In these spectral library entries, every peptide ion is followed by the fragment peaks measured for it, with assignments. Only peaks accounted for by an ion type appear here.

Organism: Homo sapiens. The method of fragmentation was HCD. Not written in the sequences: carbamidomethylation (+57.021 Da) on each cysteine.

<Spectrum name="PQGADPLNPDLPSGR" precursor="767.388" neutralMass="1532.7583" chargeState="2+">
<MZ>198.124 226.119 283.140 354.178 416.226 452.180 469.204 529.310 741.389 855.439 1065.569 1180.599 1308.652</MZ>
<abundance>31 393 155 55 316 61 635 919 351 62 1000 72 149</abundance>
<assignment>"a2" "b2" "b3" "b4" "y4" "b5-NH3" "b5" "y5" "y7" "y8" "y10" "y11" "y13"</assignment>
</Spectrum>
ID confidence: very high